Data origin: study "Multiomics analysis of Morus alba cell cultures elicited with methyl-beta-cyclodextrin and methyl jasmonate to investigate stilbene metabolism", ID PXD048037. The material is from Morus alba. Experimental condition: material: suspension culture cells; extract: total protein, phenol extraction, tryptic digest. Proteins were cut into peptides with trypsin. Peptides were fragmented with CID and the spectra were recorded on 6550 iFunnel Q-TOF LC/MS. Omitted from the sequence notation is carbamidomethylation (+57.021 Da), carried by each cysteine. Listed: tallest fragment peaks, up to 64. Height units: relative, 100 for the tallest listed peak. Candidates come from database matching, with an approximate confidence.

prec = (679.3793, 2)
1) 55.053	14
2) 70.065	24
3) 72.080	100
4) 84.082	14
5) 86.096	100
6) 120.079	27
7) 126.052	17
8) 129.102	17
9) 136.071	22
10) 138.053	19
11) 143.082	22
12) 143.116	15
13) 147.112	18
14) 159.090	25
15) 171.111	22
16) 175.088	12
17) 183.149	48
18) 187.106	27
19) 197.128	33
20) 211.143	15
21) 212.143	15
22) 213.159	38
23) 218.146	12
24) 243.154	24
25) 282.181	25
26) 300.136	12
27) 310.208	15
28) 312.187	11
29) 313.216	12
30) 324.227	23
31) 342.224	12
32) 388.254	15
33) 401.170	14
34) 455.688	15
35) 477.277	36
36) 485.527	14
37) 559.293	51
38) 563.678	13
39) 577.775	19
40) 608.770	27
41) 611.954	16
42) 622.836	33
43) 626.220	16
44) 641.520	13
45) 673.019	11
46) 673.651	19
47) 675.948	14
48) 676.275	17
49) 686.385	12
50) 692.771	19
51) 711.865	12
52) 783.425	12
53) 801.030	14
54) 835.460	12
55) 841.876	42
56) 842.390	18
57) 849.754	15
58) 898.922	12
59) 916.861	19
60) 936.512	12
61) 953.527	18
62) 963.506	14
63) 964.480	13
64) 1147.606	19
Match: IPLAQYLPTWR
Certainty: strong, 90%
Modifications: none; Chemical formula: C66H100N16O15; Mass error: -8.4 ppm; Explained intensity: 29%; Stretches of unproven order: P8-R11
Explained peaks:
mz,ion
86.096,imm(L/I)
559.293,y4
183.149,a2
622.836,y10^2
159.090,imm(W)
282.181,int(PLA)
70.065,imm(P)
324.227,b3
1147.606,y9
211.143,b2
963.506,y7
686.385,b6
835.460,y6